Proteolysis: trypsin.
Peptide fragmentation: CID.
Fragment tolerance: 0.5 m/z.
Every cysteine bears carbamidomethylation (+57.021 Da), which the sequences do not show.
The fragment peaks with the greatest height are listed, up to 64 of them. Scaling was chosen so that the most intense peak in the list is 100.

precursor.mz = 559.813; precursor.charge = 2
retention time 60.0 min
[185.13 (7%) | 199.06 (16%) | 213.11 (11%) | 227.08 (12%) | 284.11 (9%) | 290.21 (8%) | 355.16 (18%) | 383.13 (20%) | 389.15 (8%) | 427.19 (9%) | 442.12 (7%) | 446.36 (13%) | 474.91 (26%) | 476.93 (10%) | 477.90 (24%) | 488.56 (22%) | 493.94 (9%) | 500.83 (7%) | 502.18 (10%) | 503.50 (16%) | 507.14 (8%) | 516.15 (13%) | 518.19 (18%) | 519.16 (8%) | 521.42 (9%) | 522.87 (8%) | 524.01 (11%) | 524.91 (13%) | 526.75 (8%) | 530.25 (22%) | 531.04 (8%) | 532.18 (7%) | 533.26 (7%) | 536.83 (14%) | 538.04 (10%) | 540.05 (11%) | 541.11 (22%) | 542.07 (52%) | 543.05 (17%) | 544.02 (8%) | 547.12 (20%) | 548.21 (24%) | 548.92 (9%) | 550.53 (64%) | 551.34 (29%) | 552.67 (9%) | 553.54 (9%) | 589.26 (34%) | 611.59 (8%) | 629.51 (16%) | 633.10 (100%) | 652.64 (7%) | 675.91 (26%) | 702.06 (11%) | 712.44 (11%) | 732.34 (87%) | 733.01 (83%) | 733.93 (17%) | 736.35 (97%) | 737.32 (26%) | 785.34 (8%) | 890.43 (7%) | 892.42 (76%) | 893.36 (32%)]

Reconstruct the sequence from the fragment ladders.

The precursor is at m/z 559.813, its charge is 2+, and its neutral mass is 1117.611 Da.

Starting from water plus a proton (19.018), the y series reads from the C-terminus:
y2 290.21: +271.19 = a gap that fits D + R (order open)
y3 389.15: +98.94 = V
y4 518.19: +129.04 = E
y5 589.26: +71.07 = A
y6 736.35: +147.09 = F
y? 892.42: +156.07 = a gap that fits R, or G + V (order open)
The last y ion falls 226.20 short of MH+, which corresponds to a gap that fits E + P, or L/I + L/I (order open)

b ions, from the N-terminus, starting at a proton (1.007):
b2 227.08: +226.07 = a gap that fits E + P, or L/I + L/I (order open)
b3 284.11: +57.03 = G
b4 383.13: +99.02 = V
b5 530.25: +147.12 = F

From these steps alone: [226.07]GVFAEV[271.19].

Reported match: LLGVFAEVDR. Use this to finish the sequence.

LL accounts for the 226.07 gap (calc. 226.168).
DR accounts for the 271.19 gap (calc. 271.128).
Calculated mass 1117.613 Da; observed 1117.611 Da.

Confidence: secure
Fragment assignments: 290.21 [y2] | 389.15 [y3] | 518.19 [y4] | 589.26 [y5] | 736.35 [y6] | 892.42 [y8] | 227.08 [b2] | 284.11 [b3] | 383.13 [b4] | 530.25 [b5] | 712.44 [b7-18] | 199.06 [a2] | 355.16 [a4] | 550.53 [p-18(2+)] | 519.16 [y4 iso1] | 737.32 [y6 iso1] | 893.36 [y8 iso1]